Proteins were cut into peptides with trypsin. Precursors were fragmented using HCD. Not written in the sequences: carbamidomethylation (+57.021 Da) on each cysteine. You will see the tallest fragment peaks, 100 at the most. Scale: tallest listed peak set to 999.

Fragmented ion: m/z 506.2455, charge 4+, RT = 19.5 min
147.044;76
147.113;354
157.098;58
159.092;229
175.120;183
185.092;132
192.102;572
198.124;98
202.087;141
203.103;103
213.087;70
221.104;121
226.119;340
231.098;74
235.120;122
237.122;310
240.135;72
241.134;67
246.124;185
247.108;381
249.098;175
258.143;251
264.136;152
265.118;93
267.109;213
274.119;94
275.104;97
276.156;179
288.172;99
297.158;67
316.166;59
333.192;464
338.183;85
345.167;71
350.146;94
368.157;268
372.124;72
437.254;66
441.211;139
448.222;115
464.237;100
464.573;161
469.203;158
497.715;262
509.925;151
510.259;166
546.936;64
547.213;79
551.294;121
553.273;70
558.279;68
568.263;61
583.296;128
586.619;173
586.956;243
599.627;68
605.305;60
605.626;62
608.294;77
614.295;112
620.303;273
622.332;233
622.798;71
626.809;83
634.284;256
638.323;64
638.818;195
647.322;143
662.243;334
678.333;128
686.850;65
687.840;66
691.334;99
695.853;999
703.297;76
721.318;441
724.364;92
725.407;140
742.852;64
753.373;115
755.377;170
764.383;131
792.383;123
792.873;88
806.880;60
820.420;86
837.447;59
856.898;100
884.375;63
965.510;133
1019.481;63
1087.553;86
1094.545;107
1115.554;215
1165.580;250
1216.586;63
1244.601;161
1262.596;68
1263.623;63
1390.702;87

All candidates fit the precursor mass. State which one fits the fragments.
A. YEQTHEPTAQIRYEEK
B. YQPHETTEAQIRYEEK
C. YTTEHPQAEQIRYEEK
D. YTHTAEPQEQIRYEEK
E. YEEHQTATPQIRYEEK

Answer: C
Matched b and y ion counts: 8 for A, 10 for B, 19 for C, 12 for D and 8 for E.

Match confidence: high, 99%
Fragment annotation:
147.11: y1
203.10: y3++
237.12: a2
247.11: b2-H2O
258.14: y2-H2O
265.12: b2
276.16: y2
297.16: int(PQA)
350.15: int(TEH-H2O)
368.16: int(TEH)
464.24: y11+++
464.57: y11+++ 13C
469.20: int(TTEH)
509.93: y12+++
510.26: y12+++ 13C
568.26: y4
583.30: y9++
586.62: y14+++
586.96: y14+++ 13C
620.30: y15+++
638.32: y10-H2O++
638.82: y10-NH3++
647.32: y10++
686.85: y11-H2O++
695.85: y11++
724.36: y5
755.38: y12-H2O++
764.38: y12++
820.42: y6-NH3
837.45: y6
965.51: y7
1094.55: y8
1165.58: y9
1390.70: y11
Likely interfering peptide: QYSGEDWK [z=2] - y2 333.19, y3 448.22, y5 634.28, y6 721.32, y7 884.38